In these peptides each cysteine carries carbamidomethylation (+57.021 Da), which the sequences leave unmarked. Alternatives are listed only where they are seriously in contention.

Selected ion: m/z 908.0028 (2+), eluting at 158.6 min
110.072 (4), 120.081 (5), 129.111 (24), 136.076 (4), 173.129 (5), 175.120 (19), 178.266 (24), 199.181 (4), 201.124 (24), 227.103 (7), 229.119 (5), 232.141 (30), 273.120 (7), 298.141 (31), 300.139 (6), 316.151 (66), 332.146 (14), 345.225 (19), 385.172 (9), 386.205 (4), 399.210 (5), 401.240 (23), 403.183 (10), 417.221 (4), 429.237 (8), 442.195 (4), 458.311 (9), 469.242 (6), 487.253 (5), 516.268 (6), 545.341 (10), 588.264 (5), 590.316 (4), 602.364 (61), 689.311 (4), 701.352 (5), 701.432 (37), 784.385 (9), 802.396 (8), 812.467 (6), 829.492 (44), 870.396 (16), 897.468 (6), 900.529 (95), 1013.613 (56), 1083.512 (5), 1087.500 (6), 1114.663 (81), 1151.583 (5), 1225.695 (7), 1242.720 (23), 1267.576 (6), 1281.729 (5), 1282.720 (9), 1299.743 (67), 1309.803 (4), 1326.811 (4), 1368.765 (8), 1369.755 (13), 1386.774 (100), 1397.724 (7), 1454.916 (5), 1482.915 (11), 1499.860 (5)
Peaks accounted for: 175.120 (y1), 232.141 (y2), 345.225 (y3), 458.311 (y4), 545.341 (y5), 602.364 (y6), 701.432 (y7), 829.492 (y8), 900.529 (y9), 1013.613 (y10), 1114.663 (y11), 1242.720 (y12), 1299.743 (y13), 1386.774 (y14), 1499.860 (y15), 201.124 (b2), 316.151 (b3), 429.237 (b4), 516.268 (b5), 701.352 (b7), 802.396 (b8), 812.467 (y8-NH3), 1225.695 (y12-NH3), 1281.729 (y13-H2O), 1282.720 (y13-NH3), 1368.765 (y14-H2O), 1369.755 (y14-NH3), 298.141 (b3-H2O), 784.385 (b8-H2O), 897.468 (b9-H2O), 173.129 (a2), 401.240 (a4), 229.119 (internal-DI), 273.120 (internal-SGQ), 386.205 (internal-ISGQ), 403.183 (internal-SDIS)
Candidate: LSDISGQTLAQVGSIIGR (confident, 99%)
Modifications: none
Molecular formula: C77H135N23O27
Monoisotopic mass: 1813.9898 Da
Precursor mass error: +0.7 ppm
Explained intensity: 82%
Bond coverage: 16 of 17
Species: Rhizobium etli
Neutral mass: 1813.991 Da

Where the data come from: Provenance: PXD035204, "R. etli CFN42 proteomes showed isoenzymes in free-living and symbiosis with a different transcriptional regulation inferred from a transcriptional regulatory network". In terms of species, the sample is from Rhizobium etli CFN 42. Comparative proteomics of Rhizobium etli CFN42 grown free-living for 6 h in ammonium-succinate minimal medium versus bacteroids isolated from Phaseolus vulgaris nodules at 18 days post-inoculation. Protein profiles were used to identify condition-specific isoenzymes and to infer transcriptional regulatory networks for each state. The sample: strain: CFN42; material: free-living cells; setting: free-living culture; time: 6 h growth; medium: minimal medium with ammonium chloride and succinate. Protein digestion was performed with trypsin. The instrument in this experiment was LTQ; ions were fragmented by HCD.